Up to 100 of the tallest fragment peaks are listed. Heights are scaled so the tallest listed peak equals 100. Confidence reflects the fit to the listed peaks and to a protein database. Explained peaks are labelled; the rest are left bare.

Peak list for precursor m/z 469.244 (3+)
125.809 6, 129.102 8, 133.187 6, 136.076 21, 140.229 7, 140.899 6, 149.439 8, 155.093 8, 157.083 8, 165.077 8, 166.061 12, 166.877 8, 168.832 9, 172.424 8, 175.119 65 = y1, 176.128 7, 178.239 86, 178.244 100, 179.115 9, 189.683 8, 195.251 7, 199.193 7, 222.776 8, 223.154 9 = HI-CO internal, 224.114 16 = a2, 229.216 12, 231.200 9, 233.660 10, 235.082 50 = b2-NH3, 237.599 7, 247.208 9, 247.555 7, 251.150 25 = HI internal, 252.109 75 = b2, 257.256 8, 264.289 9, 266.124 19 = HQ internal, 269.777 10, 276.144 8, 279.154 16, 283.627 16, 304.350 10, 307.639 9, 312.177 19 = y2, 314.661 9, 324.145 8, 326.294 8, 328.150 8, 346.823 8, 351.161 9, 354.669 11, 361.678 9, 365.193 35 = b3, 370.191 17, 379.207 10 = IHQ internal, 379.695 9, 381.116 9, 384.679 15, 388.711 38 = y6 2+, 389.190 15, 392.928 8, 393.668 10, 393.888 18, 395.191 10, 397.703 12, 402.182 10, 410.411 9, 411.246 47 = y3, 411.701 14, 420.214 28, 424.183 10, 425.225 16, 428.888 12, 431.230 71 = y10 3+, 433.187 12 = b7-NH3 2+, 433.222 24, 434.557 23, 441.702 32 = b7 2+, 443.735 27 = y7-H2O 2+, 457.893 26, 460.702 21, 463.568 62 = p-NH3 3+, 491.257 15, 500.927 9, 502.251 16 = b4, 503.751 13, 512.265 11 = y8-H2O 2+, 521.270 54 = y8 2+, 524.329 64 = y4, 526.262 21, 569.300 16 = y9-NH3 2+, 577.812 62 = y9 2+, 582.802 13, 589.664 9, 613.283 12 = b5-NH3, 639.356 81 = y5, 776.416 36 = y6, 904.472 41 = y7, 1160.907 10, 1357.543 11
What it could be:
* NHIHQHDIVHR (very high)
Theoretical neutral mass: 1404.7123 Da
Matched intensity: 51%
Cleavages seen: 10 of 10
Protein match: Calcium/calmodulin-dependent protein kinase type II subunit gamma (CAMK2G, Q13555)
Species: Homo sapiens

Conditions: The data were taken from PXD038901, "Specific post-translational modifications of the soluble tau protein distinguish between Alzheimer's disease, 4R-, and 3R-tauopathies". Source species: Homo sapiens. Sample details: material: post mortem brain cortex. Digestion of the proteins employed trypsin. Instrument: Orbitrap Fusion Lumos (fragmentation by HCD).